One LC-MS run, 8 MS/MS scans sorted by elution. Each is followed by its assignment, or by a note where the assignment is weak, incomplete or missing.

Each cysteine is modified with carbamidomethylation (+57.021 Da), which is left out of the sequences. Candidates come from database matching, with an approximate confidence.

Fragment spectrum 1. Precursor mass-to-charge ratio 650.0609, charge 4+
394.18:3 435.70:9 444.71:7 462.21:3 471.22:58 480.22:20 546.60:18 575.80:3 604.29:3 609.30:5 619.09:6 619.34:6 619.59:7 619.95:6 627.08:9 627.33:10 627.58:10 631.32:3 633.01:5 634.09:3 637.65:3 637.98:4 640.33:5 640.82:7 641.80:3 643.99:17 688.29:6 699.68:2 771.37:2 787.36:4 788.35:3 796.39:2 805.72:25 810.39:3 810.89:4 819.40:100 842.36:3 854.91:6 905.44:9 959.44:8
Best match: REDTGEVTAPGASQTTRRESDGLY via the M+1 peak
Conf.: tentative
Measured neutral mass: 2596.214 Da (M+1 peak)
Peaks accounted for: {"y15^2+": 819.40, "b9-H2O^2+": 471.22, "b23^3+": 805.72, "b9^2+": 480.22, "y15^3+": 546.60, "b8-H2O^2+": 435.70, "y17^2+": 905.44, "b9": 959.44, "b8^2+": 444.71, "b6": 688.29, "y16^2+": 854.91, "y15-NH3^2+": 810.89, "b7": 787.36, "b7^2+": 394.18, "y15-H2O^2+": 810.39}

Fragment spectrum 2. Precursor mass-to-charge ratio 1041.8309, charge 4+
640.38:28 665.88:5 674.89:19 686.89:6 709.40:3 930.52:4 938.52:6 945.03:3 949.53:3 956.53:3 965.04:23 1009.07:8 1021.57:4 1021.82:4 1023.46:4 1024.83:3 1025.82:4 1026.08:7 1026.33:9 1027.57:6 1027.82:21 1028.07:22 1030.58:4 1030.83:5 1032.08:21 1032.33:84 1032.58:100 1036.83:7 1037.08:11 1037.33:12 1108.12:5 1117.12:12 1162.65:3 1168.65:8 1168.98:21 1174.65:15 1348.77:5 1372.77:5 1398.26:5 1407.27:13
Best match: LGRVVDGLARPVDGKGAVQTKDSRAIESPAPGIVARRSVY via the M+3 peak
Conf.: tentative
Measured neutral mass: 4163.294 Da (M+3 peak)
Peaks accounted for: {"b6": 640.38, "y18^2+": 965.04, "b13^2+": 674.89, "y34^3+": 1174.65, "y27^2+": 1407.27, "prec-NH3^4+ 13C2": 1037.33, "b22^2+": 1117.12, "prec-NH3^4+ 13C": 1037.08, "prec-NH3^4+": 1036.83, "y13^2+": 686.89, "y27^3+": 938.52, "b22-H2O^2+": 1108.12, "b13-H2O^2+": 665.88, "b13": 1348.77, "y27-H2O^2+": 1398.26, "y13": 1372.77, "b27^3+": 930.52, "y18-NH3^2+": 956.53, "b19^2+": 945.03}

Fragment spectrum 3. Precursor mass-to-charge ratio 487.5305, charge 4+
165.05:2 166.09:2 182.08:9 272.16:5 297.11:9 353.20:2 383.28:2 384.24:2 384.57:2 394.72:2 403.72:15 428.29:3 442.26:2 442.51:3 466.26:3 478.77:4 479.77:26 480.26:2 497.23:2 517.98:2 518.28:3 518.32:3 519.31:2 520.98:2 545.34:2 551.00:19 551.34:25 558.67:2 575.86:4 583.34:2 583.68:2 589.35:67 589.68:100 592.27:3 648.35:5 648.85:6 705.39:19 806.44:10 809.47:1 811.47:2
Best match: RVRPSSIQIIKTATVDY
Conf.: good
Chemical formula: C86H147N25O26; Explained intensity: 66%; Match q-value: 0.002; Protein: 60S ribosomal protein L18a (CHLRE_01g047750v5, A8HN50); Location: 120-136; Measured neutral mass: 1946.093 Da; Termini: one end was not made by the enzyme
Peaks accounted for: {"b16^3+ 13C": 589.68, "b16^3+": 589.35, "b15^3+ 13C": 551.34, "b15^3+": 551.00, "y1": 182.08, "y2": 297.11, "int. ATV": 272.16, "b10^2+": 575.86, "b10^3+ 13C": 384.57, "y4": 497.23, "int. SIQI": 442.26, "b9^2+": 519.31, "b10^3+": 384.24, "b14^3+": 517.98}

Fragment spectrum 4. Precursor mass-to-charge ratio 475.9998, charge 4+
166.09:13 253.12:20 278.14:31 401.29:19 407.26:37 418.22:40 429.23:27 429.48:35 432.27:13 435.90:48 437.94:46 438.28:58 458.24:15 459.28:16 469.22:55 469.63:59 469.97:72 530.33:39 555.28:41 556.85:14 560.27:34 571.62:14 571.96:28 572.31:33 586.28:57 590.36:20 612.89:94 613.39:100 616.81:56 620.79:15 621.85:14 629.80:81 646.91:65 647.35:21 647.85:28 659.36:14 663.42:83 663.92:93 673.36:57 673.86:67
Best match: GLARFRECELIHGRW via the M+1 peak
Conf.: good
Chemical formula: C84H130N28O21S; Explained intensity: 20%; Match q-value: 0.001; Protein: Chlorophyll a-b binding protein CP29 (Lhcb4, Q93WD2); Location: 129-143; Measured neutral mass: 1899.970 Da (M+1 peak)
Peaks accounted for: {"b11^2+ 13C": 673.86, "b11^2+": 673.36, "b10^2+": 616.81, "y4": 555.28, "y3": 418.22, "b9^2+": 560.27, "y4^2+": 278.14}

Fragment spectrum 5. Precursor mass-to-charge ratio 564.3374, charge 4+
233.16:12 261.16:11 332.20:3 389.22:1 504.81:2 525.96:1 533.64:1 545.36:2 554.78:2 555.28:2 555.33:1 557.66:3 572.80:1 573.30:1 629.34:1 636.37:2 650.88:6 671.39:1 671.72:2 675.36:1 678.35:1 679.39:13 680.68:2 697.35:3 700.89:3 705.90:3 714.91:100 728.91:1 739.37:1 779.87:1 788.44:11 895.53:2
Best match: IKKVGDVLEAIEGGADKAKIAK via the M+1 peak
Conf.: tentative
Measured neutral mass: 2253.320 Da (M+1 peak)
Peaks accounted for: {"b20^3+": 679.39, "y14^2+": 700.89, "y20^3+ 13C": 671.72, "y13^2+": 636.37, "y20^3+": 671.39}

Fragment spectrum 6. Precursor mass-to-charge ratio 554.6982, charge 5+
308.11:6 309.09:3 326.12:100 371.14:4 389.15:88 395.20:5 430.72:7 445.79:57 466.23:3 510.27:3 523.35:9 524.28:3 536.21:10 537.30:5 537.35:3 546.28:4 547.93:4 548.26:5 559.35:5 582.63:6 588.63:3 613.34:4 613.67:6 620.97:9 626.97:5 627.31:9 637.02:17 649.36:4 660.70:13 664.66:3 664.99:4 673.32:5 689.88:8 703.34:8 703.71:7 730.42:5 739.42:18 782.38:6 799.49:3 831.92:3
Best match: KQAFGQEAATRLDM(ox)VTDPRVRHIL via the M+1 peak
Conf.: good
Chemical formula: C119H198N38O36S; Explained intensity: 31%; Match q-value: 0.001; Protein: Rubisco LSMT substrate-binding domain-containing protein (CHLRE_09g388500v5, A0A2K3DDP1); Location: 515-538; Measured neutral mass: 2768.455 Da (M+1 peak)
Peaks accounted for: {"y7^2+": 445.79, "y16^3+": 637.02, "y17^3+": 660.70, "b17^3+ 13C": 627.31, "b8^2+": 430.72, "y18^3+": 703.71, "b14^2+": 782.38, "y15^3+ 13C": 613.67, "b7^2+": 395.20, "b17^3+": 626.97, "y15^3+": 613.34, "b15^2+": 831.92, "b9^2+": 466.23, "b16^3+": 588.63}

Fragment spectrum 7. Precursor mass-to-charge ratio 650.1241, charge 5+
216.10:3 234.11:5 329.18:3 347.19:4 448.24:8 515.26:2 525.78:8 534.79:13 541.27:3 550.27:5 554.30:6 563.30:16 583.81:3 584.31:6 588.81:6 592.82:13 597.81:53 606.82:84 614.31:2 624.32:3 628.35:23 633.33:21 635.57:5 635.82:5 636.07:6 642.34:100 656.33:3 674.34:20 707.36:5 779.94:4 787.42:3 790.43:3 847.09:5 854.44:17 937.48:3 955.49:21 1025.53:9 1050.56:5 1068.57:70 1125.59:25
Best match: no reliable match
Measured neutral mass: 3245.584 Da

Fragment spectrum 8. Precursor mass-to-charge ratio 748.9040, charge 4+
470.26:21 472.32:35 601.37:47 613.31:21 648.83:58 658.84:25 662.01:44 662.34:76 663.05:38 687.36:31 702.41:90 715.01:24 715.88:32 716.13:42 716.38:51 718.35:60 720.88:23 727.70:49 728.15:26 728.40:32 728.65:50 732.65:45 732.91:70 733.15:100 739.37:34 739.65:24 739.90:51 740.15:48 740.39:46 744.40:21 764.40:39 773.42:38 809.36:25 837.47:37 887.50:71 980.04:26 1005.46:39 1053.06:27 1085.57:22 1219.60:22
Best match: SGGENAVKFDTIVKVKGGGLM(ox)GQTEAIRL via the M+1 peak
Conf.: good
Chemical formula: C129H219N37O42S; Explained intensity: 43%; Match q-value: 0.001; Protein: Small ribosomal subunit protein uS9c (rps9, O20029); Location: 84-112; Measured neutral mass: 2991.587 Da (M+1 peak)
Peaks accounted for: {"prec-CH4SO^4+ 13C2": 733.15, "y6": 702.41, "y8": 887.50, "prec-CH4SO^4+ 13C": 732.91, "y5": 601.37, "prec-CH4SO^4+": 732.65, "b15-H2O^2+": 764.40, "b10": 1005.46, "y19^3+": 663.05, "b15^2+": 773.42, "b16^2+": 837.47, "y4": 472.32, "b21^2+": 1053.06, "b12": 1219.60, "prec-NH3^4+": 744.40}

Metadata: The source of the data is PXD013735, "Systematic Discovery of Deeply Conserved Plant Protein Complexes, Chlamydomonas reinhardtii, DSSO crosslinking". In terms of species, the sample is from Chlamydomonas reinhardtii. Digestion was done with chymotrypsin. Mass spectrometer: Orbitrap Fusion Lumos. Fragmentation method: CID.